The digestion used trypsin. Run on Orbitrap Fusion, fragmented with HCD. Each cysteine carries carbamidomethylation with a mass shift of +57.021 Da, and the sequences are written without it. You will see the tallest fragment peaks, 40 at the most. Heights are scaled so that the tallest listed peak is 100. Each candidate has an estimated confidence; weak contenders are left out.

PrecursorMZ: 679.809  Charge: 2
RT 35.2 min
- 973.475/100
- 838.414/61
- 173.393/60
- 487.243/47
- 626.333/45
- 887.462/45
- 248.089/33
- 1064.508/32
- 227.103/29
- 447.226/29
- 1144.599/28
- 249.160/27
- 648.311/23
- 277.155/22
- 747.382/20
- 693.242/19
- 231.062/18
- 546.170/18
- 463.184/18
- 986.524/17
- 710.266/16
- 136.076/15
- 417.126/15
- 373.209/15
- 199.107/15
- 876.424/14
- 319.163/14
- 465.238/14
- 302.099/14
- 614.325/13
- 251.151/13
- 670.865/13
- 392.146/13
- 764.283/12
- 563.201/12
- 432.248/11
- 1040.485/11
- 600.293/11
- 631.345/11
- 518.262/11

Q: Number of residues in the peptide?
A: The peptide has 12 residues.

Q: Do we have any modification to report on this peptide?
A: Nope.

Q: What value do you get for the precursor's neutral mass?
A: Neutral mass: 1357.603 Da; formula: (m/z − 1.00728) × 2.

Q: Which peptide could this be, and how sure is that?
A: IYSTIAFEDAND, probability 99%

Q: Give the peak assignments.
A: 248.089 = y2 | 563.201 = y5 | 710.266 = y6 | 277.155 = b2 | 465.238 = b4 | 1040.485 = b9 | 231.062 = y2-NH3 | 302.099 = y3-NH3 | 417.126 = y4-NH3 | 546.170 = y5-NH3 | 693.242 = y6-NH3 | 764.283 = y7-NH3 | 447.226 = b4-H2O | 631.345 = b6-H2O | 249.160 = a2 | 373.209 = int STIA | 392.146 = int FED | 463.184 = int AFED | 136.076 = Imm-Y

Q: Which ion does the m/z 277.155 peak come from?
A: What appears at m/z 277.155 is b2, namely the first 2 residues (IY), charge 1+.

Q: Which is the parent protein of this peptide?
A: Uncharacterized protein (FEAC_07740, A0A0D8FVP2), residues 253 to 264.

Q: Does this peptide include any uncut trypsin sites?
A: Missed sites: 0.